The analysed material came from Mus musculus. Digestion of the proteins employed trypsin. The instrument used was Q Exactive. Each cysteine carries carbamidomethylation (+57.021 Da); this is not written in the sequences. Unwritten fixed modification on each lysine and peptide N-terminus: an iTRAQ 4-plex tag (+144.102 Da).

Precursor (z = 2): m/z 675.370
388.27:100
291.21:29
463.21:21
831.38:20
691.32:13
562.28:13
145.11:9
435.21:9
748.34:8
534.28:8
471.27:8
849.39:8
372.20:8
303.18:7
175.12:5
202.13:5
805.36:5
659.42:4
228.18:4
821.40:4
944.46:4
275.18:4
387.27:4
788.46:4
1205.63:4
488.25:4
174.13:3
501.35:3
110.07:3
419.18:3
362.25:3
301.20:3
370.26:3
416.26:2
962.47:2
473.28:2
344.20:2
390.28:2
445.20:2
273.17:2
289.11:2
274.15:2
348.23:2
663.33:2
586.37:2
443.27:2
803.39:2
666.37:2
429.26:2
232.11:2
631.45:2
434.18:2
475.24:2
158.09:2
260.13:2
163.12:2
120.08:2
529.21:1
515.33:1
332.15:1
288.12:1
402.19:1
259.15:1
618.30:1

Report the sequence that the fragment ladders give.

From precursor m/z 675.370 and charge 2+, the neutral mass comes to 1348.725 Da.

Take water plus a proton (19.018) as the start and read the y series from the C-terminus:
y1 291.21: +272.19 = K(+144.10)
y2 388.27: +97.06 = P
y3 501.35: +113.08 = L/I
y5 659.42: +158.07 = possibly A + S, or G + T (order not shown)
y6 788.46: +129.04 = E
From the end of the y ladder to the whole peptide (MH+): 561.27 = an unassigned stretch

Reading the b ions from the N-terminus, with a proton (1.007) as the start:
b1 202.13: +201.12 = G with the terminal +144.10
b2 303.18: +101.05 = T
b3 463.21: +160.03 = C(+57.02)
b4 562.28: +99.07 = V
b5 691.32: +129.04 = E
b6 748.34: +57.02 = G
b7 849.39: +101.05 = T
b8 962.47: +113.08 = L/I
Beyond the last b ion, up to the whole peptide (MH+, less water): 369.25 = possibly K(+144.10) + P (order not shown)

So the match is GTCVEGTIPK, and its mass works out to 1348.726 Da. The mass differences alone cannot distinguish L from I.

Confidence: almost certain, 99%
Fragment ions:
y1 291.21
y2 388.27
y3 501.35
y5 659.42
y6 788.46
b1 202.13
b2 303.18
b3 463.21
b4 562.28
b5 691.32
b6 748.34
b7 849.39
b8 962.47
y2-H2O 370.26
b3-H2O 445.20
b7-H2O 831.38
b8-H2O 944.46
a1 174.13
a2 275.18
a3 435.21
a4 534.28
a5 663.33
a7 821.40
parent-H2O^2 666.37
EGT internal 288.12
whole tag 145.11